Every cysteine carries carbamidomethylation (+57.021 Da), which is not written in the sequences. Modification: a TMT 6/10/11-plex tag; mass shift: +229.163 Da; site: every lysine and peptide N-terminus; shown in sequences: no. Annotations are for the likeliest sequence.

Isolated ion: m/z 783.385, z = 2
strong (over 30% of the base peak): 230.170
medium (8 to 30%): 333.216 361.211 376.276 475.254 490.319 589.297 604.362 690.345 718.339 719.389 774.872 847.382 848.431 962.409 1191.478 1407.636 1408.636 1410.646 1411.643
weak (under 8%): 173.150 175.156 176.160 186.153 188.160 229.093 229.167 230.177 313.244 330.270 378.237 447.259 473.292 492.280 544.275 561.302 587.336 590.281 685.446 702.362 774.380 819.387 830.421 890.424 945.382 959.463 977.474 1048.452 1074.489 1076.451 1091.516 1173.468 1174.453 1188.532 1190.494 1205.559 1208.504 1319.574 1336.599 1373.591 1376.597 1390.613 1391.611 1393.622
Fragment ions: 376.28 -> y(1)+ +K; 490.32 -> y(2)+ +N; 604.36 -> y(3)+ +N; 719.39 -> y(4)+ +D; 848.43 -> y(5)+ +E; 977.47 -> y(6)+ +E; 1091.52 -> y(7)+ +N; 1205.56 -> y(8)+ +N; 361.21 -> b(1)+ +M; 475.25 -> b(2)+ +N; 589.30 -> b(3)+ +N; 718.34 -> b(4)+ +E; 847.38 -> b(5)+ +E; 962.41 -> b(6)+ +D; 1076.45 -> b(7)+ +N; 1190.49 -> b(8)+ +N; 473.29 -> y(2)-NH3+; 587.34 -> y(3)-NH3+; 702.36 -> y(4)-NH3+; 830.42 -> y(5)-H2O+; 959.46 -> y(6)-H2O+; 1074.49 -> y(7)-NH3+; 1188.53 -> y(8)-NH3+; 945.38 -> b(6)-NH3+; 1173.47 -> b(8)-NH3+; 333.22 -> a(1)+; 447.26 -> a(2)+; 561.30 -> a(3)+; 690.35 -> a(4)+; 819.39 -> a(5)+; 1048.45 -> a(7)+; 774.38 -> parent-H2O++; 774.87 -> parent-NH3++; 229.09 -> NN internal; 230.17 -> intact tag
Ranked matches:
  MNNEEDNNK (99%)
Molecular formula: C57[13C]8H106N16[15N]2O24S | Calculated monoisotopic mass: 1564.7557 Da | Matched intensity: 73% | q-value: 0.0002 | Taxon: Plasmodium falciparum | Neutral mass: 1564.755 Da | Order not shown by the fragments: none

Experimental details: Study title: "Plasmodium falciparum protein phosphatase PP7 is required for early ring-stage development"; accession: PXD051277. Species of origin: Plasmodium falciparum 3D7. Recorded for this sample: strain: 3D7 DiCre PP7-HA:loxP; material: schizonts (saponin-lysed parasite pellet); medium: RPMI 1640 with Albumax II in human erythrocytes; extract: SMOAC phosphopeptide enrichment, basic reversed-phase fractionation; tmt channels: vehicle (DMSO) vs rapamycin-induced PP7 disruption, 5 each; fraction: fraction 4. Proteolytic enzyme: trypsin. The peptide ions were fragmented by HCD; the mass spectrometer was Orbitrap Eclipse.